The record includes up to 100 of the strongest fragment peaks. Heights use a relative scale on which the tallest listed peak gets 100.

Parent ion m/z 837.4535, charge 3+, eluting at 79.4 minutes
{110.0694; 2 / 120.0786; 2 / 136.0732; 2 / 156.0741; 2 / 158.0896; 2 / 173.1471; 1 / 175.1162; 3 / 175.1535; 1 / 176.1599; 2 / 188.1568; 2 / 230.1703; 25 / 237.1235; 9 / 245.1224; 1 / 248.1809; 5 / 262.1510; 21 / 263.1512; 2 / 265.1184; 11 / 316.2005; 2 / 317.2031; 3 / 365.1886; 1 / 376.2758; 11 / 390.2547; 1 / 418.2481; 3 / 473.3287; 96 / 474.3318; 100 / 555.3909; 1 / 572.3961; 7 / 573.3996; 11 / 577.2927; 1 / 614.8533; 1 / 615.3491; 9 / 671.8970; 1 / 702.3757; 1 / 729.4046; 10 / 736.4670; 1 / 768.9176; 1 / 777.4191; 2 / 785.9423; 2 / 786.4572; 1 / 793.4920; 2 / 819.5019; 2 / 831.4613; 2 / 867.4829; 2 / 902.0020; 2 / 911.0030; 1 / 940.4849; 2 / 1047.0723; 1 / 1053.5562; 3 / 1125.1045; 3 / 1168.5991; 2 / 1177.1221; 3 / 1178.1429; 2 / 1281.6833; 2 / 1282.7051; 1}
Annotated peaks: 175.1162 [y1 +R] | 262.1510 [y2 +S] | 577.2927 [y5 +TVD] | 777.4191 [y7 +SL] | 940.4849 [y8 +Y] | 1053.5562 [y9 +I] | 1168.5991 [y10 +D] | 1281.6833 [y11 +I] | 1047.0723 [y16++] | 317.2031 [b1 +(tmt)-S] | 418.2481 [b2 +T] | 615.3491 [b7++] | 671.8970 [b8++ +I] | 729.4046 [b9++ +D] | 785.9423 [b10++ +I] | 867.4829 [b11++ +Y] | 911.0030 [b12++ +S] | 1125.1045 [b16++] | 158.0896 [y1-NH3] | 245.1224 [y2-NH3] | 902.0020 [b12-H2O++] | 390.2547 [a2] | 831.4613 [p-H2O+++] | 136.0732 [imm(Y)] | 230.1703 [cleaved tag]
Candidate peptides:
1. (tmt)-STPQK(tmt)NDIDIYSLTVDSR 0.99
Modified residues: a TMT 6/10/11-plex tag on the N-terminus and a TMT 6/10/11-plex tag on K5
Molecular formula: C103[13C]8H182N26[15N]2O37
Theoretical neutral mass: 2509.3430 Da
Precursor error: -1.7 ppm
Explained intensity: 27%
Backbone bonds with an ion: 11 of 17
Protein: Inter-alpha-trypsin inhibitor heavy chain 4 (ITIH4, A0ABI7XZM6)
Protein's organism: Felis catus

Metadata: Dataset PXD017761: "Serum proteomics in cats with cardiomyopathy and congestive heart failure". The origin of the sample is Felis catus. The sample: material: serum. Digested with trypsin. Measurements were performed with Q Exactive as the instrument.